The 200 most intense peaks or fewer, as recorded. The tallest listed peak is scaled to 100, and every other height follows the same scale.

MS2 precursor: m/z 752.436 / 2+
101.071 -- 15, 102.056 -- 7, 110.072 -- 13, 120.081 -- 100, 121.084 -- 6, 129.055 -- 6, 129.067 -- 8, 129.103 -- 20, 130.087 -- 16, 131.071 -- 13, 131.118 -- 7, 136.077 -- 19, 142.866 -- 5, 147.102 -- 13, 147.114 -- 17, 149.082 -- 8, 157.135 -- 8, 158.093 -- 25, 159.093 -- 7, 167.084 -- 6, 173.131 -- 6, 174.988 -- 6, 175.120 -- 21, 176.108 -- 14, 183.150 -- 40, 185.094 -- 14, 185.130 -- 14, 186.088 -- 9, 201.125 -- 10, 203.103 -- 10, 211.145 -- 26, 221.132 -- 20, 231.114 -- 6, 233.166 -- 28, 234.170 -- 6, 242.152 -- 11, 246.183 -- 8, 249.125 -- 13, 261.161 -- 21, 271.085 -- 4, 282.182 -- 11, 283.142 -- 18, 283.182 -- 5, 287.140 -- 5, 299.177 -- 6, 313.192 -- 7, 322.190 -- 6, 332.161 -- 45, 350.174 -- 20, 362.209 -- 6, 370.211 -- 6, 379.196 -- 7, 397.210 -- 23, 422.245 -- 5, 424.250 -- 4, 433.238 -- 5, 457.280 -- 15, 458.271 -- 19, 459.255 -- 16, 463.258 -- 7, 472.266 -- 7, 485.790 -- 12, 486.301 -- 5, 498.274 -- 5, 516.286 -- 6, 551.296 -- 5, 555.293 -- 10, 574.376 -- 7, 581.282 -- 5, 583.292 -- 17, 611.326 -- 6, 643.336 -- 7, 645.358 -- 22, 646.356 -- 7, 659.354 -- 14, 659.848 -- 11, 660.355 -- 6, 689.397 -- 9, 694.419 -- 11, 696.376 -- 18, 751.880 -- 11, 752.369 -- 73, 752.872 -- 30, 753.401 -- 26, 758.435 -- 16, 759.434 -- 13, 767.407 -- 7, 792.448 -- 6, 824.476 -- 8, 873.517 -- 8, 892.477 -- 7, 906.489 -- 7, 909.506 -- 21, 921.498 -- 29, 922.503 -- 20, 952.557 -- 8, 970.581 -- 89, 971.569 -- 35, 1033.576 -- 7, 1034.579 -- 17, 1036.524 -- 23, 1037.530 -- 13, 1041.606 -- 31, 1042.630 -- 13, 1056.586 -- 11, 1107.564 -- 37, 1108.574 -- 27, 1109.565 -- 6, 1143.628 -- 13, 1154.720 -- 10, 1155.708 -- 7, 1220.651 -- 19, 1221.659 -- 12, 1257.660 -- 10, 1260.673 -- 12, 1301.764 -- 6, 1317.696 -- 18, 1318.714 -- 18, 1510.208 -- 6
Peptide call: TTFLAPGLEWIKK
Certainty: very high
PTMs: none | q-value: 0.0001 | From protein: Alanine aminotransferase, mitochondrial (ALT1, P52893) | Position in protein: 566-578 | Measured neutral mass: 1502.857 Da | Order not fixed by the main ion series: G7-E9, W10-K12
Peak labels:
  102.056 immonium E
  120.081 immonium F
  121.084 immonium F 13C
  129.103 y1-H2O
  130.087 y1-NH3
  147.114 y1
  159.093 immonium W
  185.094 b2-H2O
  203.103 b2
  282.182 internal LAP
  332.161 b3-H2O
  350.174 b3
  362.209 internal TFL
  397.210 internal PGLE
  463.258 b4
  485.790 y8++
  516.286 b5-H2O
  574.376 y4
  583.292 internal PGLEW
  696.376 internal PGLEWI
  873.517 y7
  952.557 y8-H2O
  970.581 y8
  1041.606 y9
  1154.720 y10
  1301.764 y11

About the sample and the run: Sample from Saccharomyces cerevisiae. Conditions of this sample: material: mitochondria; genotype: fmp40 deletion; method: Orbitrap Exploris 480, DDA positive mode. Digestion enzyme: trypsin. Dissociation method: HCD.